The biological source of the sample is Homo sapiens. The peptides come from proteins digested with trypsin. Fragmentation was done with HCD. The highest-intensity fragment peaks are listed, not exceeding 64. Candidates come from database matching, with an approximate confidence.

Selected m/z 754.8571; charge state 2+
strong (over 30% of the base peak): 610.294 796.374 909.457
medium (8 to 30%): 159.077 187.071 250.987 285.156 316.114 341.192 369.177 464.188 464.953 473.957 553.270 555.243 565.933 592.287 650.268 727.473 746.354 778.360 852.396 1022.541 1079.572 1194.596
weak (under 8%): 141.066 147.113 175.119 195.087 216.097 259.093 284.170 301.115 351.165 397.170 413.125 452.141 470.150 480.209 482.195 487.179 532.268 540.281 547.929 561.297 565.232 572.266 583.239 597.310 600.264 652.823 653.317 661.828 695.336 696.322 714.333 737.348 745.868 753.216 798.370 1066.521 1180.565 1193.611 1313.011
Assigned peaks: 147.113 y1+ +K; 284.170 y2+ +H; 341.192 y3+ +G; 553.270 y5+ +PD; 610.294 y6+ +G; 796.374 y7+ +W; 909.457 y8+ +L; 1022.541 y9+ +L; 1079.572 y10+ +G; 540.281 y10++; 1193.611 y11+ +N; 597.310 y11++; 661.828 y12++ +E; 187.071 b2+ +GE; 316.114 b3+ +E; 487.179 b5+ +NG; 600.264 b6+ +L; 592.287 y6-H2O+; 778.360 y7-H2O+; 652.823 y12-H2O++; 653.317 y12-NH3++; 470.150 b5-NH3+; 583.239 b6-NH3+; 695.336 b7-H2O+; 696.322 b7-NH3+; 159.077 a2+; 572.266 a6+; 746.354 prec-NH3++; 195.087 internal GH; 259.093 internal EE; 285.156 internal NGL; 301.115 internal ENG
Sequence: GEENGLLWGPDGHK, probability 99%
Calculated monoisotopic mass: 1507.7056 Da
Precursor mass error: -3.9 ppm
Matched intensity: 68%
Source protein: KN motif and ankyrin repeat domain-containing protein 4 (KANK4, Q5T7N3)
Location: 449-462
Measured neutral mass: 1507.700 Da